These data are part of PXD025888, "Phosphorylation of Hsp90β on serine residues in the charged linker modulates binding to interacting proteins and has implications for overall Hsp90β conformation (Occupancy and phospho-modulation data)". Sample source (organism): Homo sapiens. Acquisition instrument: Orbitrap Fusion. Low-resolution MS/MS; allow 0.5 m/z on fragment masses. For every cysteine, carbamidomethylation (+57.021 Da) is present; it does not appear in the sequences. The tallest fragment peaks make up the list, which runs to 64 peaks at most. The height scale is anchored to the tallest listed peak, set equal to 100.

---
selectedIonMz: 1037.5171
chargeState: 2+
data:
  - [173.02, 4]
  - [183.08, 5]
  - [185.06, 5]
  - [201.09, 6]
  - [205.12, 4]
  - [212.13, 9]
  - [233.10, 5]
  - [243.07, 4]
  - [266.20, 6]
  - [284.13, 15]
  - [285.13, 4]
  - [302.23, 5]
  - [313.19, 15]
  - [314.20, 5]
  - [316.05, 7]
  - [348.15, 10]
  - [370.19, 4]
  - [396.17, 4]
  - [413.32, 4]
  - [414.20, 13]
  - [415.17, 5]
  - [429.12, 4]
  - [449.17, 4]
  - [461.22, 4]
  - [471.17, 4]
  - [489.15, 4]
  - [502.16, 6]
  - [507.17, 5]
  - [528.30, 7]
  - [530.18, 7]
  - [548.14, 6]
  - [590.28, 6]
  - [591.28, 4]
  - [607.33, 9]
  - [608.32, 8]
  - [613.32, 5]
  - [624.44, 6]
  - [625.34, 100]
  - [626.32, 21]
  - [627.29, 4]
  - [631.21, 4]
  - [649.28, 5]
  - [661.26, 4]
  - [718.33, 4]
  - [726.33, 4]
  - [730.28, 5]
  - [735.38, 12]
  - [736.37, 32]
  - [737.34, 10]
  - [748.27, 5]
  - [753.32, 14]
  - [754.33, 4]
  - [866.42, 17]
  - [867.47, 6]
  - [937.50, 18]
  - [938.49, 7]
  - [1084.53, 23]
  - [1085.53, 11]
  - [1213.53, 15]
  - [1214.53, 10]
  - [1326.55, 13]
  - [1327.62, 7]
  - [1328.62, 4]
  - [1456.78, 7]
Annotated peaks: 212.13 -> y2, 313.19 -> y3, 414.20 -> y4, 528.30 -> y5, 625.34 -> y6, 753.32 -> y7, 866.42 -> y8, 937.50 -> y9, 1084.53 -> y10, 1213.53 -> y11, 1326.55 -> y12, 201.09 -> b2, 302.23 -> b3, 548.14 -> b5, 748.27 -> b7, 396.17 -> y4-H2O, 735.38 -> y7-H2O, 736.37 -> y7-NH3, 183.08 -> b2-H2O, 284.13 -> b3-H2O, 530.18 -> b5-H2O, 730.28 -> b7-H2O, 173.02 -> a2, 607.33 -> y6-H2O or y11²⁺, 626.32 -> y6 13C, 737.34 -> y7-NH3 13C, 754.33 -> y7 13C, 867.47 -> y8 13C, 938.49 -> y9 13C, 1085.53 -> y10 13C, 1214.53 -> y11 13C, 1327.62 -> y12 13C
Leading candidate: VTTMDAELEFAIQPNTTGK[+8.0142]
P(correct): 99%
Molecular formula: C83[13C]6H144N20[15N]2O32S
Theoretical neutral mass: 2073.0180 Da
Precursor mass error: +0.8 ppm
Bonds covered: 14 of 18
Measured neutral mass: 2073.020 Da
Order not fixed by the main ion series: V1-T2, M4-D5, A6-E7, G18-K19